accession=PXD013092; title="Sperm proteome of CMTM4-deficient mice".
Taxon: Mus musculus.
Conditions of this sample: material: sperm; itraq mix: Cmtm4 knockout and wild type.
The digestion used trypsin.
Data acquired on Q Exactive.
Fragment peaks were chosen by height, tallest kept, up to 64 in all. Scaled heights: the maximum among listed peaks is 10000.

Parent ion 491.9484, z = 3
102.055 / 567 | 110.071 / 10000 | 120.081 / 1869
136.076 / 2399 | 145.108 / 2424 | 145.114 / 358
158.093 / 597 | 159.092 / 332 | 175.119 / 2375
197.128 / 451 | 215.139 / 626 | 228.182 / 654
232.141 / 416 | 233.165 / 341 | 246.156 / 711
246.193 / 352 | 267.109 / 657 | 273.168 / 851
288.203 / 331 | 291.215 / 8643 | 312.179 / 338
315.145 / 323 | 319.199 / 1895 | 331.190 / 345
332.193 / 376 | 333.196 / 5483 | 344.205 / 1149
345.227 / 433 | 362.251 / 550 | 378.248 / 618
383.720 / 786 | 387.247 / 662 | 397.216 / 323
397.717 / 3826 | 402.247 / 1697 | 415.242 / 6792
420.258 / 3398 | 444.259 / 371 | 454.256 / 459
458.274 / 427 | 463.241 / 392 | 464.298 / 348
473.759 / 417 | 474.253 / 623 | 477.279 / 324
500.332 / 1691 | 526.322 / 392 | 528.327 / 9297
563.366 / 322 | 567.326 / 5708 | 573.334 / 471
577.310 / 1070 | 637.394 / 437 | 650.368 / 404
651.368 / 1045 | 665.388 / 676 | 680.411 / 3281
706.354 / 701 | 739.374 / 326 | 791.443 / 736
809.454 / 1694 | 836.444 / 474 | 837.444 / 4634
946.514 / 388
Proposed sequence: (itraq4)-QAALHELFEK(itraq4) [high]
Elemental formula: C62[13C]6H108N16[15N]2O18; Calculated mass: 1472.8231 Da; Precursor error: +0.2 ppm; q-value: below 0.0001; Organism: Mus musculus; Precursor neutral mass: 1472.823 Da
Explained peaks: 102.055 [Imm-E] | 110.071 [Imm-H] | 120.081 [Imm-F] | 145.108 [intact tag] | 267.109 [HE internal] | 273.168 [b1] | 291.215 [y1] | 332.193 [y4-NH3^2+] | 333.196 [b5^2+] | 344.205 [b2] | 387.247 [a3] | 397.717 [b6^2+] | 402.247 [y2-H2O] | 415.242 [b3] | 420.258 [y2] | 454.256 [b7^2+] | 473.759 [y6^2+] | 500.332 [a4] | 528.327 [b4] | 567.326 [y3] | 637.394 [a5] | 665.388 [b5] | 680.411 [y4] | 791.443 [y5-H2O] | 809.454 [y5] | 946.514 [y6]